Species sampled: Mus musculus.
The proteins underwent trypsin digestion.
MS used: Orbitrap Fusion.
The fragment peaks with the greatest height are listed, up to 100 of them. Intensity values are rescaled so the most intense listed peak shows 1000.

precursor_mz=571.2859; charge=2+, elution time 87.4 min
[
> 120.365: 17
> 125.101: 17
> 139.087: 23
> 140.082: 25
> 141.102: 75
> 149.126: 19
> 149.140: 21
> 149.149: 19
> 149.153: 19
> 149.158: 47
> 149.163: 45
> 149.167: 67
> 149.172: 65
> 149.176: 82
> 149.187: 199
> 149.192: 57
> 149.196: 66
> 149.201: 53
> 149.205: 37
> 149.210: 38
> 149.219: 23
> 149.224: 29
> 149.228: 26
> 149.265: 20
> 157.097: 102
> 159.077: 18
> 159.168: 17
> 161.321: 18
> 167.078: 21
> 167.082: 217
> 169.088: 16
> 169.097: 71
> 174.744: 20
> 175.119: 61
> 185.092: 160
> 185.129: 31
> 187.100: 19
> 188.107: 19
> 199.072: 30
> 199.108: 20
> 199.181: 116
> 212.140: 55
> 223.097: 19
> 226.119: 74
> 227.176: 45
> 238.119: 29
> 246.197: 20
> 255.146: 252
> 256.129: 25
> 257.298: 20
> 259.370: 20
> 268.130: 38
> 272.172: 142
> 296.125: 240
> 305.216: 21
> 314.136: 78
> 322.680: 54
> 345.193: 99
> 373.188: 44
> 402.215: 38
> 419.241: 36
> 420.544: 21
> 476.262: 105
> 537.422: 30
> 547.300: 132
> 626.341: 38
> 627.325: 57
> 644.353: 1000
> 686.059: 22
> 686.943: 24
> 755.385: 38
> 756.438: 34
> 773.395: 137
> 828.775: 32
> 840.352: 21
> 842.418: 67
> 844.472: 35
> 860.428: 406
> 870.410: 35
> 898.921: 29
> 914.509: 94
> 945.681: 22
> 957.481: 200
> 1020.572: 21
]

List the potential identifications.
{"[+42.0106]-AAPSEPAGFPR": "99%"}

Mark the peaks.
y1 at 175.12, y2 at 272.17, y3 at 419.24, y4 at 476.26, y5 at 547.30, y6 at 644.35, y6²⁺ at 322.68, y7 at 773.40, y8 at 860.43, y9 at 957.48, b2 at 185.09, y2-NH3 at 255.15, y3-NH3 at 402.22, y6-NH3 at 627.33, y7-H2O at 755.39, y8-H2O at 842.42, b2-H2O at 167.08, a2 at 157.10, internal AP-CO at 141.10, internal AP at 169.10, internal PAG at 226.12, internal APS-H2O at 238.12, internal APS at 256.13, internal PSE-H2O at 296.13, internal PSE at 314.14, internal PAGF at 373.19

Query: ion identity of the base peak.
For m/z 644.353, the assignment is y6: the last 6 residues (PAGFPR), charge 1+.

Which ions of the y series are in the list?
y1, y2, y3, y4, y5, y6, y7, y8 and y9.

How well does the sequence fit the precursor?
Taking 571.2855 as the calculated m/z, the error equals +0.8 ppm.